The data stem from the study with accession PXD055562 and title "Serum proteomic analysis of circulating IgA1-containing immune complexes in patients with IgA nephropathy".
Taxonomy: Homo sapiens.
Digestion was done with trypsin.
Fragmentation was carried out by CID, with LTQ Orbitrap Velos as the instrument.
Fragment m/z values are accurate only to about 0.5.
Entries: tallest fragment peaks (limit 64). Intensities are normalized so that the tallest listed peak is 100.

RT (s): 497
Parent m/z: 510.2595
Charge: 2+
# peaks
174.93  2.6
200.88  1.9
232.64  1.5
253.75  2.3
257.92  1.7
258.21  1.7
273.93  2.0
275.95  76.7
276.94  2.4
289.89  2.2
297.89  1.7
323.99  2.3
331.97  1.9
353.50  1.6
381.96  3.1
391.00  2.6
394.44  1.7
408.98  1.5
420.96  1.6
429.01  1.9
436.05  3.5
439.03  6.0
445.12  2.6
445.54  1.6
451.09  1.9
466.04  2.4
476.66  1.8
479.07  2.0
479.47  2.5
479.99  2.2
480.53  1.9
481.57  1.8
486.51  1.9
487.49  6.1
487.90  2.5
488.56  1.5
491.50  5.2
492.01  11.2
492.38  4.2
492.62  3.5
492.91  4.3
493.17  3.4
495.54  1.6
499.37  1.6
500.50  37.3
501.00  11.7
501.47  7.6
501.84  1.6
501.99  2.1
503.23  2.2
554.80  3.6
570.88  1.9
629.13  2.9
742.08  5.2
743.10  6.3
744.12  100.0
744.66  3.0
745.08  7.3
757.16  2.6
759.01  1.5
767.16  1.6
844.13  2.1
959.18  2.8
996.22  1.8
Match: RETLEDTR
Estimated confidence: 75%
Observed mass: 1018.504 Da
Labelled peaks:
174.93 y1
275.95 y2
391.00 y3
501.00 precursor-H2O^2
629.13 b5
744.12 b6